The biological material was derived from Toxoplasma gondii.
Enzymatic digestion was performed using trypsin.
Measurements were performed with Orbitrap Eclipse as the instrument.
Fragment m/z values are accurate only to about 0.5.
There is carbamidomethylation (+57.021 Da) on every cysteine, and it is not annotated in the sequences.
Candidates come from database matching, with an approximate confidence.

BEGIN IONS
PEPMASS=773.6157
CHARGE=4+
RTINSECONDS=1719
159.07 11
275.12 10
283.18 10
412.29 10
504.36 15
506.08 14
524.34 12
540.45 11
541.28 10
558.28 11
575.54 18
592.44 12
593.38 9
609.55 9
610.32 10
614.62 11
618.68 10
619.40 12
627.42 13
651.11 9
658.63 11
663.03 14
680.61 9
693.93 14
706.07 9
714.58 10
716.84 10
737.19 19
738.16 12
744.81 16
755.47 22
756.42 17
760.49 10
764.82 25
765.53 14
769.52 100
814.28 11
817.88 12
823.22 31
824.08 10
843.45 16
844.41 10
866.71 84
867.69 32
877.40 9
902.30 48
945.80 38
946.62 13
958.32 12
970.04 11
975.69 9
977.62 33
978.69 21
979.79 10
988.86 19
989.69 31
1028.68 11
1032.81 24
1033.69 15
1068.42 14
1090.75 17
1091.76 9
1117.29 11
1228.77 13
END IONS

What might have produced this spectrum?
{"QGNEESKSPASSSASGDSSAHISSSVLTQQK": "99%"}

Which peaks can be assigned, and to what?
769.52 is precursor-H2O++++; 866.71 is y17++; 902.30 is y18++; 945.80 is y19++; 977.62 is y9; 823.22 is y16++; 1032.81 is y21++; 755.47 is b7-H2O; 978.69 is y9 iso1; 988.86 is y30+++ or y20++; 737.19 is y14++; 1090.75 is y10; 843.45 is b8-NH3; 504.36 is y4; 1068.42 is y22++; 614.62 is y11++; 1028.68 is b10; 558.28 is b5; 844.41 is b8-NH3 iso1; 412.29 is b4-NH3; 275.12 is y2; 283.18 is b3-NH3; 1091.76 is y10 iso1

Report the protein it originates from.
VMA21-like domain protein (TGME49_279340, A0A125YXH9), residues 20 to 50.

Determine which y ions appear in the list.
y2, y4, y9, y10, y11, y14, y16, y17, y18, y19, y21 and y22.

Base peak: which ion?
m/z 769.52 is precursor-H2O++++: the whole peptide after loss of water.